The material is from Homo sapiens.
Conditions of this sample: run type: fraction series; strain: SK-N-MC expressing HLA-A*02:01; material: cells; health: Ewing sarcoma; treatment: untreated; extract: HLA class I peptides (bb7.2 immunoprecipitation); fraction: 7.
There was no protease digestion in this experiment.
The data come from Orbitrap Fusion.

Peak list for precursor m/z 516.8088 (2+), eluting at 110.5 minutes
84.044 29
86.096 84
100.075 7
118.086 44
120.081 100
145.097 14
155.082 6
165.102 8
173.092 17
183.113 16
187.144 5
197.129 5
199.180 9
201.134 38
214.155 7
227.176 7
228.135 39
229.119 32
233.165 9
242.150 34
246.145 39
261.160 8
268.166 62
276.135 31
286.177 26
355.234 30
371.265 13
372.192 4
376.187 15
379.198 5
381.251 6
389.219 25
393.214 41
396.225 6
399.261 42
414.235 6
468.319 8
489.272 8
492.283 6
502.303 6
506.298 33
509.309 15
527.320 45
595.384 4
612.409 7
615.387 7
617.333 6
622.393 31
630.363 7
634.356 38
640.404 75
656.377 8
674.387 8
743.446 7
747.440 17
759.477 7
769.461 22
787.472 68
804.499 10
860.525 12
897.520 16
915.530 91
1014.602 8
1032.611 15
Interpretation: ATIIQLFQV (prob. 99%)
Modified residues: none
Elemental formula: C49H81N11O13
Monoisotopic mass: 1031.6015 Da
Mass error: +1.5 ppm
Explained intensity: 89%
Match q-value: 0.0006
Annotation:
84.044	Imm-Q-NH3
86.096	Imm-L/I
100.075	y1-H2O
118.086	y1
120.081	Imm-F
145.097	a2
155.082	b2-H2O
173.092	b2
199.180	int(II-CO)
214.155	int(IQ-CO)
227.176	int(II)
228.135	y2-H2O
229.119	y2-NH3
233.165	int(LF-CO)
242.150	int(IQ)
246.145	y2
261.160	int(LF)
268.166	b3-H2O
276.135	int(FQ)
286.177	b3
355.234	int(IIQ)
371.265	a4
376.187	y3-NH3
381.251	b4-H2O
389.219	int(QLF)
393.214	y3
399.261	b4
468.319	int(IIQL)
489.272	y4-NH3
502.303	int(IQLF)
506.298	y4
509.309	b5-H2O
527.320	b5
612.409	a6
617.333	y5-NH3
622.393	b6-H2O
634.356	y5
640.404	b6
747.440	y6
759.477	a7
769.461	b7-H2O
787.472	b7
860.525	y7
897.520	b8-H2O
915.530	b8
1032.611	parent